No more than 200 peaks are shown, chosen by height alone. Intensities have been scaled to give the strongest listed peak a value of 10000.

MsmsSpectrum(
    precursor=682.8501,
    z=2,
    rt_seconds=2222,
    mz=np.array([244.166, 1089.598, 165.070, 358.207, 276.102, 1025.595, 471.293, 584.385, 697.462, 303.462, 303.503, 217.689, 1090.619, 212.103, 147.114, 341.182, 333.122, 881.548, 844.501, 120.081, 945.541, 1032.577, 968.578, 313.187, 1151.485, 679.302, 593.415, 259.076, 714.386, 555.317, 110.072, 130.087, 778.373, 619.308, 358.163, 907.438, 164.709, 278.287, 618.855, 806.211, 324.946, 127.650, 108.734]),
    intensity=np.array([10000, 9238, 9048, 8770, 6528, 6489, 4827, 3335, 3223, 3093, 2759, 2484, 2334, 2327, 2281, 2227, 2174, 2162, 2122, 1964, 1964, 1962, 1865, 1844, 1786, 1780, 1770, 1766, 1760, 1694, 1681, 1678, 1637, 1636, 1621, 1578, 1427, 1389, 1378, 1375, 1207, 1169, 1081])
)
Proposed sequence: M[Oxidation]QGSTM[Oxidation]LIINPK
Probability correct: 0.99
Competing matches: n/a
PTMs: oxidation on M1 and oxidation on M6 | Molecular formula: C57H101N15O19S2 | Calculated monoisotopic mass: 1363.6840 Da | Error: +1.2 ppm | Intensity explained: 60% | Backbone bonds with an ion: 10 of 11 | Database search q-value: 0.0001
Peak annotations:
y1-NH3 130.087
y1 147.114
b2-CH4SO 212.103
y2 244.166
b2-NH3 259.076
b2 276.102
b3 333.122
y3-NH3 341.182
y3 358.207
y4 471.293
y5 584.385
y6 697.462
y7 844.501
y8-CH4SO 881.548
y8 945.541
y9-CH4SO 968.578
y10-CH4SO 1025.595
y9 1032.577
y10 1089.598

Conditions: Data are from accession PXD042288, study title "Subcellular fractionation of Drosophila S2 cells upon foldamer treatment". Sample origin: Drosophila melanogaster. Sample details: material: cultured cells; medium: Schneider's Drosophila medium; time: 48 h. The protein sample was treated with trypsin for digestion. These are HCD spectra acquired on Q Exactive HF.